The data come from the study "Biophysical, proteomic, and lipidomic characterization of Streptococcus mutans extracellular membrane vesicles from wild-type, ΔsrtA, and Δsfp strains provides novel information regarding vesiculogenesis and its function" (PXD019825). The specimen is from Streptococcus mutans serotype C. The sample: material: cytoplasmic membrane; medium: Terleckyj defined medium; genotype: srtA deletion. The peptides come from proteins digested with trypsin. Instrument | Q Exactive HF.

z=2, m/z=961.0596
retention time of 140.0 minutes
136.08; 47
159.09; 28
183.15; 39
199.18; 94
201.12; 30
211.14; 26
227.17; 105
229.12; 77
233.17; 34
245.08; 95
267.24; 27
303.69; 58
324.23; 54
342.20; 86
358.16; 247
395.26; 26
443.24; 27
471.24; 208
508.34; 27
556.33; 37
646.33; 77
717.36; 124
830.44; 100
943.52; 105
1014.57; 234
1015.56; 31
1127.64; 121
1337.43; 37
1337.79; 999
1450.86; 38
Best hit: LIDELPIIALLATQANGR [almost certain]
Calculated mass: 1920.1044 Da; Precursor error: +0.1 ppm; Explained intensity: 90%; Bond coverage: 10 of 17; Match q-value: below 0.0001; Organism: Streptococcus mutans; Order not fixed by the main ion series: P6-I7, T13-R18
Fragment assignments:
136.08; 47 [unassigned]
159.09; 28 [unassigned]
183.15; 39 [internal-LP-CO]
199.18; 94 [a2]
201.12; 30 [internal-ID-CO]
211.14; 26 [internal-LP]
227.17; 105 [b2]
229.12; 77 [internal-ID]
233.17; 34 [unassigned]
245.08; 95 [internal-DE]
267.24; 27 [unassigned]
303.69; 58 [unassigned]
324.23; 54 [internal-LPI]
342.20; 86 [b3]
358.16; 247 [internal-IDE]
395.26; 26 [internal-PIIA]
443.24; 27 [unassigned]
471.24; 208 [b4]
508.34; 27 [internal-PIIAL]
556.33; 37 [unassigned]
646.33; 77 [y6]
717.36; 124 [y7]
830.44; 100 [y8]
943.52; 105 [y9]
1014.57; 234 [y10]
1015.56; 31 [unassigned]
1127.64; 121 [y11]
1337.43; 37 [unassigned]
1337.79; 999 [y13]
1450.86; 38 [y14]